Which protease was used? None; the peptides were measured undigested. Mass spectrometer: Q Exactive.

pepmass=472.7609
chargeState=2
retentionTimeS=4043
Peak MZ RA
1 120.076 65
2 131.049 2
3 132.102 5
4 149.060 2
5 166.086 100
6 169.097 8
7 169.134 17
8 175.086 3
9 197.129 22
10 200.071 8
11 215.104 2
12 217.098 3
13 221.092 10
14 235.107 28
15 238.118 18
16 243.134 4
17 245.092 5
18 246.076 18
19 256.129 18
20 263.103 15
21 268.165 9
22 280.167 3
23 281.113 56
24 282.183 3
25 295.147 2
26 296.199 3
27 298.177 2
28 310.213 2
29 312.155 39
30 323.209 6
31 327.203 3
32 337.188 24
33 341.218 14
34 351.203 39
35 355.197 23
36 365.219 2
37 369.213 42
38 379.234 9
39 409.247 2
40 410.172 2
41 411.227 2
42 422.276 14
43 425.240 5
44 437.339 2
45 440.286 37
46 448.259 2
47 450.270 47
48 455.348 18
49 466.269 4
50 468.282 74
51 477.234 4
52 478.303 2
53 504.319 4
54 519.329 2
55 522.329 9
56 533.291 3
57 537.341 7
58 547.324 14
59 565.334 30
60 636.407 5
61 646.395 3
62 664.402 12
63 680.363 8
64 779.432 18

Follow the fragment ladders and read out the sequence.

The precursor ion at m/z 472.7609 carries charge 2+, so its neutral mass is 943.507 Da.

With water plus a proton (19.018) as the starting point, the y ladder from the C-terminus reads:
y1 166.086: +147.068 = F
y2 281.113: +115.027 = D
y4 477.234: +196.121 = a gap (could be P + V, in either order)
From the final y ion to the whole peptide (MH+): 467.28 = a gap, left open

b ladder as read from the N-terminus, with a proton (1.007) as the base:
b2 197.129: +196.122 = a gap (could be P + V, in either order)
b3 268.165: +71.036 = A
b4 355.197: +87.032 = S
b5 468.282: +113.085 = L/I
b6 565.334: +97.052 = P
b7 664.402: +99.068 = V
b8 779.432: +115.030 = D
Gap from the last b ion to MH+ - H2O: 147.07 = F

Together the steps give {196.122}ASLPVDF, with each open stretch written as its mass. Any L could be I.

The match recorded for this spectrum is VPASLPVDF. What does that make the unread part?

VP weighs 196.121, for the gap of 196.122.
Calculated mass 943.501 Da; observed 943.507 Da.

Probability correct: 98%
Annotation:
166.086	y1
169.097	int. PA
169.134	a2
197.129	b2
215.104	int. VD
238.118	int. PAS-H2O
256.129	int. PAS
263.103	y2-H2O
268.165	b3
280.167	int. SLP-H2O
281.113	y2
298.177	int. SLP
310.213	int. LPV
312.155	int. PVD
327.203	a4
337.188	b4-H2O
355.197	b4
369.213	int. PASL
425.240	int. LPVD
440.286	a5
450.270	b5-H2O
466.269	int. PASLP
468.282	b5
477.234	y4
537.341	a6
547.324	b6-H2O
565.334	b6
636.407	a7
646.395	b7-H2O
664.402	b7
779.432	b8